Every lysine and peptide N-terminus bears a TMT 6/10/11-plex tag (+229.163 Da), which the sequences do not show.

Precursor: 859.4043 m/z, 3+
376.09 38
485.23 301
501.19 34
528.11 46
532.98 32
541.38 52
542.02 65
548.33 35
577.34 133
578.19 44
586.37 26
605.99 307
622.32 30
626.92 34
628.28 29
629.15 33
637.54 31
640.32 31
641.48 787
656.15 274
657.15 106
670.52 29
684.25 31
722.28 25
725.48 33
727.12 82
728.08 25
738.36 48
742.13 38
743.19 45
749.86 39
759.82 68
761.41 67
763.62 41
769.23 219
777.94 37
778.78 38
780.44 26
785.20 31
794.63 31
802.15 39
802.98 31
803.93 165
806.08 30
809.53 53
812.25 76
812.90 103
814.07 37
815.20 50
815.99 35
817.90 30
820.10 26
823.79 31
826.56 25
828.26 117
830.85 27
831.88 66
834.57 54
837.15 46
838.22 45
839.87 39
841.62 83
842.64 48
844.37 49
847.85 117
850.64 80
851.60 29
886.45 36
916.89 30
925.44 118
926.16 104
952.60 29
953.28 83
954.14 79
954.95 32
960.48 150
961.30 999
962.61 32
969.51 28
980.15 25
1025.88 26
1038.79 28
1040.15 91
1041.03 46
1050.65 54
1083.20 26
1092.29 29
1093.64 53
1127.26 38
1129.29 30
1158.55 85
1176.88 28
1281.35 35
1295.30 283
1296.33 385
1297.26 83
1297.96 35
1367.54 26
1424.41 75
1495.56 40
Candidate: SHVEDGDIAGAPASSPEAPPAEQD 99%
Calculated mass: 2575.1877 Da
Mass error: +1.3 ppm
Cleavages seen: 10 of 23
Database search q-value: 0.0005
Protein match: Ribosome-binding protein 1 (RRBP1, Q9P2E9)
Protein's organism: Homo sapiens
Measured neutral mass: 2575.191 Da
Cleavage: one end was not made by the enzyme
Residues the ladder does not order: S1-D7, I8-A9, P12-A13, P16-E17, P19-E22, Q23-D24
Ions assigned: 961.30 = b_18++, 641.48 = b_11++, 605.99 = b_10++, 485.23 = b_7++, 1295.30 = y_13, 656.15 = y_6, 769.23 = a_5 or b_14++, 577.34 = b_9++, 925.44 = b_17++, 657.15 = y_6 isotope, 1040.15 = y_10, 1158.55 = b_22++, 953.28 = y_9, 727.12 = y_7, 812.25 = b_15++, 1041.03 = y_10 isotope, 1127.26 = y_11, 728.08 = y_7 isotope

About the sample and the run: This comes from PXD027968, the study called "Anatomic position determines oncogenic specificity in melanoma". Sample organism: Homo sapiens. The sample: strain: WM3918; material: melanoma cells; genotype: CRKL overexpression; extract: anti-V5 immunoprecipitation; multiplexed groups: V5-tagged CRKL bait (6 replicates) and untagged CRKL control (5 replicates). Proteins were digested with trypsin. MS2 spectra: CID, acquired on Orbitrap Fusion Lumos. The fragment scans are low resolution (about ±0.5 m/z).